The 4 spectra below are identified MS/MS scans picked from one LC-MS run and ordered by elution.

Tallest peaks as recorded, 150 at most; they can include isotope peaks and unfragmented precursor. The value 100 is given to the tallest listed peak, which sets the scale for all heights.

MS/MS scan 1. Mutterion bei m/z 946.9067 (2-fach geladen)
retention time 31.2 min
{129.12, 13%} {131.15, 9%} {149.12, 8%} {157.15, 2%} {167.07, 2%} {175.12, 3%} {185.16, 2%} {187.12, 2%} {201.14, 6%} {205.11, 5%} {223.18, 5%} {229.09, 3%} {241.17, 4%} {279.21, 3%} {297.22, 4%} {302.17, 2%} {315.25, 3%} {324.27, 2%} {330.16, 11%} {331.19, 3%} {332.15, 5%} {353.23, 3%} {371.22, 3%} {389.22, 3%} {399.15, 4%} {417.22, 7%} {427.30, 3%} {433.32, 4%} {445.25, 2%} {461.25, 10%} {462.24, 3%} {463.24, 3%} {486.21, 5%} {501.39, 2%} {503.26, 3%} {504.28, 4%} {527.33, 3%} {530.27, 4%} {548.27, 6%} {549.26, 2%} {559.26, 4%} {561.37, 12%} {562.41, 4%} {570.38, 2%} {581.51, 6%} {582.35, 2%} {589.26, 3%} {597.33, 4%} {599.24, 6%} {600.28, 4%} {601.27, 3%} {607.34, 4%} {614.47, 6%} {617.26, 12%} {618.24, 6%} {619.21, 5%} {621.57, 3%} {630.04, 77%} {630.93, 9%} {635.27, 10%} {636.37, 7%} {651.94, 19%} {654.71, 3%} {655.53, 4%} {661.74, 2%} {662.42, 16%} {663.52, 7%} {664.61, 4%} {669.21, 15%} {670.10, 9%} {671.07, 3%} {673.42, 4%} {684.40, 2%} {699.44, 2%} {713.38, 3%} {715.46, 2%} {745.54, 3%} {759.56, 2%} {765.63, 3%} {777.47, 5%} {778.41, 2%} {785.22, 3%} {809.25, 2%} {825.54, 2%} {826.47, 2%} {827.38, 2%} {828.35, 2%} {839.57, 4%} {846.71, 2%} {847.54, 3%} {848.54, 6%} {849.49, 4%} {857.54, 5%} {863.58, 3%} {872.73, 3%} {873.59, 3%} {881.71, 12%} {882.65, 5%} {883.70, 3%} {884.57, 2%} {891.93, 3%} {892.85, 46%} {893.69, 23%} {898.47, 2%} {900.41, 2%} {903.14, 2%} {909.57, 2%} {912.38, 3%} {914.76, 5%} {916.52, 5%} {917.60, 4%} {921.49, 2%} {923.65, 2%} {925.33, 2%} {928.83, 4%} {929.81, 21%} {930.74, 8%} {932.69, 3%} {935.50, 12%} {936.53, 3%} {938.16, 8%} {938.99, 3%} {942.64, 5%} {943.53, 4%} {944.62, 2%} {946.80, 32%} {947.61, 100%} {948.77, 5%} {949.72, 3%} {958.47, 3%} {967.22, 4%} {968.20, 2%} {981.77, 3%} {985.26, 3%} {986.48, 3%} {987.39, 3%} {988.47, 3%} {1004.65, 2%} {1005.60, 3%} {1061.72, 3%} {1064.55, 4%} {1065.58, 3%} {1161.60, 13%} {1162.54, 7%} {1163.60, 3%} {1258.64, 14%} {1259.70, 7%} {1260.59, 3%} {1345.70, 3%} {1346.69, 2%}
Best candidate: MPCESSPPESADTPTSTR
Assignment confidence: 90%
Peak labels: 175.12 = y1, 561.37 = y5, 662.42 = y6, 777.47 = y7, 848.54 = y8, 935.50 = y9, 1064.55 = y10, 1161.60 = y11, 581.51 = y11^2, 1258.64 = y12, 630.04 = y12^2, 1345.70 = y13, 881.71 = y17^2, 229.09 = b2, 332.15 = b3, 461.25 = b4, 548.27 = b5, 635.27 = b6, 958.47 = b9, 157.15 = y1-H2O, 530.27 = b5-H2O, 617.26 = b6-H2O, 201.14 = a2, 607.34 = a6, 938.16 = precursor-H2O^2, 462.24 = b4 iso1, 549.26 = b5 iso1, 562.41 = y5 iso1, 618.24 = b6-H2O iso1, 663.52 = y6 iso1, 778.41 = y7 iso1, 849.49 = y8 iso1, 936.53 = y9 iso1, 1065.58 = y10 iso1, 1162.54 = y11 iso1, 1259.70 = y12 iso1, 1346.69 = y13 iso1

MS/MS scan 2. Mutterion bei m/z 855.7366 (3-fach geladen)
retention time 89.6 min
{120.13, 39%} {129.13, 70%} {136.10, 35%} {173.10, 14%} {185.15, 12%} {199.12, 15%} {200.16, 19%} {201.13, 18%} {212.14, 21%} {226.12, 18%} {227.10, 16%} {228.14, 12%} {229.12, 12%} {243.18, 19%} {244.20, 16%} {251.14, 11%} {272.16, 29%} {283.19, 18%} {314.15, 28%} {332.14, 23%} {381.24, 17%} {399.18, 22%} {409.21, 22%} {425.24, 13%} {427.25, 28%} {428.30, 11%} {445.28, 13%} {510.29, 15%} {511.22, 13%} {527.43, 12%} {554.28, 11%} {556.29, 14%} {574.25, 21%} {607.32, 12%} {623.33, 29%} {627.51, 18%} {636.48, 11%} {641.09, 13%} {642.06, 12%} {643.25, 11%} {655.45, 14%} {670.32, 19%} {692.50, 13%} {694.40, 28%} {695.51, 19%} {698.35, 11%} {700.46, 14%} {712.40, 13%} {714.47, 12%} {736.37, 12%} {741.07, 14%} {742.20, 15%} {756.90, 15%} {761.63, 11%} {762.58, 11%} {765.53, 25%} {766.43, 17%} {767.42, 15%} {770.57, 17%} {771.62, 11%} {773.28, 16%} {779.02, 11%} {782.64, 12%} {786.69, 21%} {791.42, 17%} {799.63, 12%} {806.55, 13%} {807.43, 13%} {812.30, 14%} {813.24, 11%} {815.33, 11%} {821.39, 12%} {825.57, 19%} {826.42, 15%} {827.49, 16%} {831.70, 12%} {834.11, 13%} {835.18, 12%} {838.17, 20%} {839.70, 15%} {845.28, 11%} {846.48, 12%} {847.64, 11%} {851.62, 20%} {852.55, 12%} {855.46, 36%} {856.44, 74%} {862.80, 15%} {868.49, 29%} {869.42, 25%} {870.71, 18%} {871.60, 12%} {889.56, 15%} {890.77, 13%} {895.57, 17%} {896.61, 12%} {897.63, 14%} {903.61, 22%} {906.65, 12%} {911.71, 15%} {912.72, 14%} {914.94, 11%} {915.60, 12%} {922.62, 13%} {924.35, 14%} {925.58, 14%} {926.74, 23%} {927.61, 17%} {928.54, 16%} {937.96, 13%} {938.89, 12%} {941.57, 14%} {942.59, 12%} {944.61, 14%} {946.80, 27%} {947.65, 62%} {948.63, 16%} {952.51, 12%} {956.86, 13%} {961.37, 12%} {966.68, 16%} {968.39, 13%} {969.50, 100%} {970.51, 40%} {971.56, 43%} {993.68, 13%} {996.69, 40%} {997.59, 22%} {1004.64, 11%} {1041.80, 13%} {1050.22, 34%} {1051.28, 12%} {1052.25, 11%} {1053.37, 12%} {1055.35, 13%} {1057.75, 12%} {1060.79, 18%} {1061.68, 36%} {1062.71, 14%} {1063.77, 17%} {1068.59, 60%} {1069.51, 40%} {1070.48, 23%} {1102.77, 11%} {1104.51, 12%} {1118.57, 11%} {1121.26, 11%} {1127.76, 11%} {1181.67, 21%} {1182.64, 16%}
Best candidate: EDSLEVSSFCSEALVTCAALTHPR
Assignment confidence: 90%
Peak labels: 272.16 = y2, 409.21 = y3, 510.29 = y4, 623.33 = y5, 694.40 = y6, 765.53 = y7, 868.49 = y8, 969.50 = y9, 1068.59 = y10, 1181.67 = y11, 903.61 = y17^2, 996.69 = y19^2, 332.14 = b3, 445.28 = b4, 574.25 = b5, 952.51 = y9-NH3, 314.15 = b3-H2O, 120.13 = F immonium, 970.51 = y9 iso1, 1069.51 = y10 iso1, 1182.64 = y11 iso1

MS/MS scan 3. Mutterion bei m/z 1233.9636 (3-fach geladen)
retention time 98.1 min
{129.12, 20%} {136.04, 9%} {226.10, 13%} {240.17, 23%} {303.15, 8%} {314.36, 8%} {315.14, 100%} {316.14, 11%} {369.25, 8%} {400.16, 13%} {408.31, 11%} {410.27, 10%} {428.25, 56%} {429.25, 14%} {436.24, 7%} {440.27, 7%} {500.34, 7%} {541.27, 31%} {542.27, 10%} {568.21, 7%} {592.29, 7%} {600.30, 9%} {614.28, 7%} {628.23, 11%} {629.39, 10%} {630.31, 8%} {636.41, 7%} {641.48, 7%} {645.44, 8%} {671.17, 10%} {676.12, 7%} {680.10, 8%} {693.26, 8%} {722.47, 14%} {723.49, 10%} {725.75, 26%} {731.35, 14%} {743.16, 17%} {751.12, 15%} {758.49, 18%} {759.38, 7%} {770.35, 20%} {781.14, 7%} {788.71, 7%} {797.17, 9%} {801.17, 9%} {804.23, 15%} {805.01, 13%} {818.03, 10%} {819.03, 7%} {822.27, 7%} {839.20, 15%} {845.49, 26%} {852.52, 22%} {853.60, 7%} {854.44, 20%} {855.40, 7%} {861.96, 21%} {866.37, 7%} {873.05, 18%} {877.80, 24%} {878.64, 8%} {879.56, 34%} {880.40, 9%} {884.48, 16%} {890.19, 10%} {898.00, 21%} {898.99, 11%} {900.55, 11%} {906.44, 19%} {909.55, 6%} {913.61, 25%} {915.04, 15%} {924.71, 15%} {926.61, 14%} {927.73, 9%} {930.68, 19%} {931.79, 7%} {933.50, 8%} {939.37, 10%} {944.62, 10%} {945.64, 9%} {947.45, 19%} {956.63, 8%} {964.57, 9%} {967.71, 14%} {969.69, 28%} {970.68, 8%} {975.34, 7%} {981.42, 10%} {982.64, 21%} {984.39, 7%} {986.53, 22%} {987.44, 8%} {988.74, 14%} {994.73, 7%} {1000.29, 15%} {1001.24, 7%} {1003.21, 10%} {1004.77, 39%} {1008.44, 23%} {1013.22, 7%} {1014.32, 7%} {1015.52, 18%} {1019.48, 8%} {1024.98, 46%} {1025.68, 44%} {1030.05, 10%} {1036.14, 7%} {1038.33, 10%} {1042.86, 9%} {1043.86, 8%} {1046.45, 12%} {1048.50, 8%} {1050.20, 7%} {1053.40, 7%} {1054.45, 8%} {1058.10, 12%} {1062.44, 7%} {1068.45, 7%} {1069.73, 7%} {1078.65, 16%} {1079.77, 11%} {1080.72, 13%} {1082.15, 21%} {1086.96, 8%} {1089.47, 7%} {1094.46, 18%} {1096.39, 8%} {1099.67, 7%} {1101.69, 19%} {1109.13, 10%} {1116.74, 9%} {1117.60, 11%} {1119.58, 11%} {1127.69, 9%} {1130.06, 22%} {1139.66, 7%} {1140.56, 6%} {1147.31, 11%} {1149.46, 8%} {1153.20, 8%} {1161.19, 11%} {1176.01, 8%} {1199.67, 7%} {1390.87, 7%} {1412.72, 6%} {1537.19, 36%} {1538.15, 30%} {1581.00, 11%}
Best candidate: [Acetyl]-SQGILSPPAGLLSDDDVVVSPMFESTAADLGSVVRK
Assignment confidence: 90%
Peak labels: 303.15 = y2, 645.44 = y6, 758.49 = y7, 944.62 = y9, 1015.52 = y10, 1116.74 = y11, 947.45 = y18^2, 1537.19 = y30^2, 1024.98 = y30^3, 315.14 = b3, 428.25 = b4, 541.27 = b5, 628.23 = b6, 822.27 = b8, 129.12 = y1-H2O, 926.61 = y9-H2O, 1099.67 = y11-NH3, 240.17 = b2-H2O, 410.27 = b4-H2O, 933.50 = b10-NH3, 1046.45 = y20^2 or b11-NH3, 429.25 = b4 iso1, 542.27 = b5 iso1, 759.38 = y7 iso1, 927.73 = y9-H2O iso1

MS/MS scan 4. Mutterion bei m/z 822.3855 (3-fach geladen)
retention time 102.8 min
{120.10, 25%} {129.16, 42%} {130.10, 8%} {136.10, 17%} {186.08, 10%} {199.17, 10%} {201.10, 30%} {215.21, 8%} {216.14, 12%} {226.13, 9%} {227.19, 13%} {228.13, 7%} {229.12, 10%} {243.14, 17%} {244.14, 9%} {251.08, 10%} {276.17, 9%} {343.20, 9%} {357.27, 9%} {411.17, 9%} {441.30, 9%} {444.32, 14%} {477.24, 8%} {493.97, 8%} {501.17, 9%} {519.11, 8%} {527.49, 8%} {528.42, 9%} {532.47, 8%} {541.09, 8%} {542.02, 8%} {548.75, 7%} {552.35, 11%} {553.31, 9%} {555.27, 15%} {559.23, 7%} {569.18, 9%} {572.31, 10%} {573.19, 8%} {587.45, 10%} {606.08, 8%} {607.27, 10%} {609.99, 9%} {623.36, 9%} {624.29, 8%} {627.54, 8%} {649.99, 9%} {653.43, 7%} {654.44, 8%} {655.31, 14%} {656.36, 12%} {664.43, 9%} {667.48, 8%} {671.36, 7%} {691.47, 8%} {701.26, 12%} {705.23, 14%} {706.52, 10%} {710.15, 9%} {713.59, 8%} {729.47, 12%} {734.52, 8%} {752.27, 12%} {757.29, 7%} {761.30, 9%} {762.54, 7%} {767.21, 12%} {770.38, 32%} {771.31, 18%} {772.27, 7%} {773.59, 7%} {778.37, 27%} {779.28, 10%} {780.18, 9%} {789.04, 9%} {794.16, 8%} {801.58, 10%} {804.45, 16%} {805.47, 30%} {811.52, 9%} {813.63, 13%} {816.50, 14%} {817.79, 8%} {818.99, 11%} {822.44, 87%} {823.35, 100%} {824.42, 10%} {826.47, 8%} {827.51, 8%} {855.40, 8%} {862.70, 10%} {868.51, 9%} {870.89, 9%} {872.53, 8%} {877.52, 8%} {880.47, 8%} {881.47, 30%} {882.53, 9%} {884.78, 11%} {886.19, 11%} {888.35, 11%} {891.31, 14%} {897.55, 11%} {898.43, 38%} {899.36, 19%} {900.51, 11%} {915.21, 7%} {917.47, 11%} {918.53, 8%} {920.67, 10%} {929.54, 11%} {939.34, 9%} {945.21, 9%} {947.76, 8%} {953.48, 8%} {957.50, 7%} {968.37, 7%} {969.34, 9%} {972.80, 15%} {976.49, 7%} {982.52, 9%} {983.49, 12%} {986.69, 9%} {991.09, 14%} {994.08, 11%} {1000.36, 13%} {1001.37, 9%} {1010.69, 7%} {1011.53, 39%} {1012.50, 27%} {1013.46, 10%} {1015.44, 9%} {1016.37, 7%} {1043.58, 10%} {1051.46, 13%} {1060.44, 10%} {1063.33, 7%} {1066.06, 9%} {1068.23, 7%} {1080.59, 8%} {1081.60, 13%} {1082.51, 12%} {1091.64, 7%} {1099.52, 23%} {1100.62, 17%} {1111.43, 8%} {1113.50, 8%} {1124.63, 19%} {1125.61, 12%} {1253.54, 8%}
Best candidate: DINTEQGQNVLEILQDCFEEK
Assignment confidence: 90%
Peak labels: 276.17 = y2, 552.35 = y4, 655.31 = y5, 770.38 = y6, 898.43 = y7, 1011.53 = y8, 1124.63 = y9, 1253.54 = y10, 627.54 = y10^2, 229.12 = b2, 343.20 = b3, 444.32 = b4, 1000.36 = b9, 1099.52 = b10, 671.36 = b12^2, 957.50 = b17^2, 129.16 = y1-H2O, 555.27 = b5-H2O, 982.52 = b9-H2O, 983.49 = b9-NH3, 201.10 = a2, 816.50 = precursor-H2O^3, 120.10 = F immonium, 771.31 = y6 iso1, 899.36 = y7 iso1, 1001.37 = b9 iso1, 1012.50 = y8 iso1, 1100.62 = b10 iso1, 1125.61 = y9 iso1

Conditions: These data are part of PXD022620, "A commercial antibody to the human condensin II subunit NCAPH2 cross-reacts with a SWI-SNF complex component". organism=Homo sapiens. Recorded for this sample: extract: on-bead tryptic digest of immunoprecipitate; method: Orbitrap Fusion. The peptides result from digestion with trypsin. Fragmentation was done with HCD. MS2 resolution: low (0.5 m/z tolerance).